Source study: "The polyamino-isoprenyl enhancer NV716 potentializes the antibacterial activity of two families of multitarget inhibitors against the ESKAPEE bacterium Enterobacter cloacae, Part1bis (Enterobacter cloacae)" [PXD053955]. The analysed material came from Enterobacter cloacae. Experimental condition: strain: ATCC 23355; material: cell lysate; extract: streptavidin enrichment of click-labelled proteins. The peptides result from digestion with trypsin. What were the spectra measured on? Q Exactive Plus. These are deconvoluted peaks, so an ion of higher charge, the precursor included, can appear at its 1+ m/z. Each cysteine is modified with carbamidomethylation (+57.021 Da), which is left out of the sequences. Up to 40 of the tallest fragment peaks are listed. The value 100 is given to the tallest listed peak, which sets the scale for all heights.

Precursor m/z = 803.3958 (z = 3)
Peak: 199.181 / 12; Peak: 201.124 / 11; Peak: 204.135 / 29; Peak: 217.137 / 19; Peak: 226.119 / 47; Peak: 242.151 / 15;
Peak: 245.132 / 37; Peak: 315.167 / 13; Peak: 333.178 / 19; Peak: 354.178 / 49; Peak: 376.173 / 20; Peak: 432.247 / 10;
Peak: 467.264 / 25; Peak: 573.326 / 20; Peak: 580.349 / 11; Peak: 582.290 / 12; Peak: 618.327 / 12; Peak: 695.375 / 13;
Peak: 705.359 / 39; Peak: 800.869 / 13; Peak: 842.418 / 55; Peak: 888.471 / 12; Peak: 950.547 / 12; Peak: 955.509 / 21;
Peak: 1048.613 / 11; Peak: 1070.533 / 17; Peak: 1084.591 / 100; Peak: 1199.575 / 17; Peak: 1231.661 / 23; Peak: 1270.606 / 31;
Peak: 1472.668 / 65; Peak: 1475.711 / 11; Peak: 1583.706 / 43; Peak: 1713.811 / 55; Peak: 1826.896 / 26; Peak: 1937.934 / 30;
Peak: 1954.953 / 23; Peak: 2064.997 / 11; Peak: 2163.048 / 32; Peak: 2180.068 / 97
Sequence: LDPQQILQSDAEDIHSWVEGK (80%) or LNPEQILQSDAEDIHSWVEGK (20%)
The fragments do not clearly separate these candidates.
Neutral mass: 2407.166 Da
Identified fragments (best match):
mz,ion
201.124,a2
204.135,y2
226.119,internal PQ
242.151,internal QI
315.167,y3-H2O
333.178,y3
354.178,internal PQQ
432.247,y4
467.264,internal PQQI
580.349,internal PQQIL
582.290,b5
618.327,y5
695.375,b6
705.359,y6
800.869,y14 2+
842.418,y7
955.509,y8
1070.533,y9
1199.575,y10
1270.606,y11
1472.668,y13
1583.706,y14-NH3
1713.811,y15
1826.896,y16
1937.934,y17-NH3
1954.953,y17
2064.997,y18-H2O
2163.048,y19-NH3
2180.068,y19